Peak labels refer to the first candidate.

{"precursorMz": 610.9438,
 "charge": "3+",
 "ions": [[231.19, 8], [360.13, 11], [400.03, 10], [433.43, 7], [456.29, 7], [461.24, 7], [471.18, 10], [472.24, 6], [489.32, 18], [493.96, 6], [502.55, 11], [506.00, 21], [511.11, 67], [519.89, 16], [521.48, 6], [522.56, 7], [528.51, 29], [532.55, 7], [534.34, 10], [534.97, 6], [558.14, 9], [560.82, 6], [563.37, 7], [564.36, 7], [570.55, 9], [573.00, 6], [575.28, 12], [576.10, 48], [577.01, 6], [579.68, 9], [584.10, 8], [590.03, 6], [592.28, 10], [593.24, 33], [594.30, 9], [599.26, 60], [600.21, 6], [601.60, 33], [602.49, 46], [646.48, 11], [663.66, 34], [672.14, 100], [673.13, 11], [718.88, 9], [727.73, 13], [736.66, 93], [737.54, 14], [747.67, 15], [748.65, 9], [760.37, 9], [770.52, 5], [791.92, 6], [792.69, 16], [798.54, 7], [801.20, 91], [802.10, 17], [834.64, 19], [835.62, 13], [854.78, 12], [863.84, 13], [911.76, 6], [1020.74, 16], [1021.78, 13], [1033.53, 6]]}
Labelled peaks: y4+ 433.43, y7+ 798.54, y8++ 456.29, y9++ 506.00, y10++ 579.68, y12++ 672.14, y13++ 736.66, y14++ 801.20, y14+++ 534.34, b3+ 360.13, b4+ 489.32, b9+ 1033.53, b4-H2O+ 471.18, b2+ or y2-NH3+ 231.19, y5+ or y10-H2O++ 570.55, b14++ or y14-NH3++ 792.69
Potential peptides:
1. DDEEQGM(ox)VLVEHANTK | almost certain, 99%
Formula: C74H119N21O31S
Calculated mass: 1829.8102 Da
Explained intensity: 36%
Organism: Selaginella moellendorffii
Order not shown by the fragments: Q5-G6, V10-H12, A13-K16

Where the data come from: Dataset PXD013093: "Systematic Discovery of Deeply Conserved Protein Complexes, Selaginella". Derived from Selaginella moellendorffii. The sample: run type: fraction series; material: green tissue; extract: native protein extract, size exclusion chromatography; fraction: SEC fraction 06. enzyme=trypsin. The peptides were measured on Orbitrap Fusion Lumos. The fragment scans are low resolution (about ±0.5 m/z).